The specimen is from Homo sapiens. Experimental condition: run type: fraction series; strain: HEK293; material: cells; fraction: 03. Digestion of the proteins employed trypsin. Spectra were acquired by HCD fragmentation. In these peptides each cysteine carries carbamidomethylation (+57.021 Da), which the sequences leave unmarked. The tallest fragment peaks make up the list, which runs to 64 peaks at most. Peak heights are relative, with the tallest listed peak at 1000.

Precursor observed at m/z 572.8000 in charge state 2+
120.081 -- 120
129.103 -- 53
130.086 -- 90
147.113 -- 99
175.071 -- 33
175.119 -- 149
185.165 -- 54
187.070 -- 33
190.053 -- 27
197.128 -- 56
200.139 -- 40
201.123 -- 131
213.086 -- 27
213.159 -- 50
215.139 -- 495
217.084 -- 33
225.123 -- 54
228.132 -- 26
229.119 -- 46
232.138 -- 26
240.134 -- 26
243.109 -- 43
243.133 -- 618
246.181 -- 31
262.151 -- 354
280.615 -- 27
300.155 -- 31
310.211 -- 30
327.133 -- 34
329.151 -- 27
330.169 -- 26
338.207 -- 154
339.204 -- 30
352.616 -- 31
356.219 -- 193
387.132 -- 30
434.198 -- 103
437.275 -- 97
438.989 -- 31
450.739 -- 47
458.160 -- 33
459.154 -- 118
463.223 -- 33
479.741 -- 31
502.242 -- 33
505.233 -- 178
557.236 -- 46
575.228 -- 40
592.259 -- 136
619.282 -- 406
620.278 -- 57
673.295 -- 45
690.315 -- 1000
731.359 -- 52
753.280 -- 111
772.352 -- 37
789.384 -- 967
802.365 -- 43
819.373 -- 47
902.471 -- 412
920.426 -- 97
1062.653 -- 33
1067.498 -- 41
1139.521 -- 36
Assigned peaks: 175.12 -> y1 +R; 262.15 -> y2 +S; 434.20 -> y4 +GD; 505.23 -> y5 +A; 619.28 -> y6 +N; 690.32 -> y7 +A; 789.38 -> y8 +V; 902.47 -> y9 +I; 243.13 -> b2 +Q(+0.98)L; 356.22 -> b3 +I; 673.30 -> y7-NH3; 772.35 -> y8-NH3; 225.12 -> b2-H2O; 338.21 -> b3-H2O; 437.28 -> b4-H2O; 215.14 -> a2; 185.17 -> int IV-CO; 213.16 -> int IV; 243.11 -> int NAG
Potential peptides:
1. Q(+0.98)LIVANAGDSR	very strong, 99%
Modifications: deamidation on Q1
Elemental formula: C47H81N15O18
Calculated monoisotopic mass: 1143.5884 Da
Precursor mass error: -2.6 ppm
Bonds covered: 8 of 10
From protein: Protein phosphatase 1G (PPM1G, O15355)
Position in protein: 340-350
Observed mass: 1143.585 Da
Residues the ladder does not order: Q1-L2, G8-D9